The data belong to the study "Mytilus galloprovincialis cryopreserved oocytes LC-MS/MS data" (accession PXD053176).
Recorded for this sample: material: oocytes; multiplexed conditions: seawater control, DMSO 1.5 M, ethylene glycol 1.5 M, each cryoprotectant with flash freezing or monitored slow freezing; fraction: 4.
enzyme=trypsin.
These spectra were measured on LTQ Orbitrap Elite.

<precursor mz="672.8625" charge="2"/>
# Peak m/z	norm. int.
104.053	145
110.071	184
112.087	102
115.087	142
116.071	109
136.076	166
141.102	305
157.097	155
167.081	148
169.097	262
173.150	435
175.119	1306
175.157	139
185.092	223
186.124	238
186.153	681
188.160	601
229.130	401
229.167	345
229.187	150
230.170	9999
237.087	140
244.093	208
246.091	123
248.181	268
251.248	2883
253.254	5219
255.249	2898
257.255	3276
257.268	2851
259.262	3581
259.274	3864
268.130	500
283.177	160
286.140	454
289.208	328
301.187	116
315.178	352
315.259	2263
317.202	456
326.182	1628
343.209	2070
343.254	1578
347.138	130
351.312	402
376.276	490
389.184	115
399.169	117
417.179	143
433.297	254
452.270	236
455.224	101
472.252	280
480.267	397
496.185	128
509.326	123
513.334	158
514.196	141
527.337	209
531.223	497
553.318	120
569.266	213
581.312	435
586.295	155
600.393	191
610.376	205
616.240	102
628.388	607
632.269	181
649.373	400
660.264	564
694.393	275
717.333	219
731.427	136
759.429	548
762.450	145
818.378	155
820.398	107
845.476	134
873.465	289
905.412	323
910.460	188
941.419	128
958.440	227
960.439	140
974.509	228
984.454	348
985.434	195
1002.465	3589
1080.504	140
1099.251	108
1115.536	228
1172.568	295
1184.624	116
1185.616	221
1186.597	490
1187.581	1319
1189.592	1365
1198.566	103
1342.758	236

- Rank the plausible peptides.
  [TMT6plex]-LPSTMNEPAR
Estimated probability: 99%

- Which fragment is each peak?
  y1 at 175.119, y3 at 343.209, y4 at 472.252, y5 at 586.295, y6 at 717.333, y7 at 818.378, y8 at 905.412, y9 at 1002.465, b1 at 343.254, b3 at 527.337, b4 at 628.388, b5 at 759.429, b6 at 873.465, y2-17 at 229.130, y3-17 at 326.182, y4-17 at 455.224, y5-17 at 569.266, y9-18 at 984.454, y9-17 at 985.434, b3-18 at 509.326, b4-18 at 610.376, a1 at 315.259, a4 at 600.393, a5 at 731.427, a6 at 845.476, PST-18 internal at 268.130, PST internal at 286.140, TMN internal at 347.138, PSTM internal at 417.179, PSTMN internal at 531.223, PSTMNE internal at 660.264, imm. M at 104.053, imm. R-17 at 112.087, intact tag at 230.170

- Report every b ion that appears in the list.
  b1, b3, b4, b5 and b6.

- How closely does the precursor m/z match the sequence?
  The calculated m/z equals 672.8608; accordingly, the error equals +2.5 ppm.

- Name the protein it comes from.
  Nucleophosmin 1 (MGAL_10B087379, A0A8B6CK33), residues 4 to 13.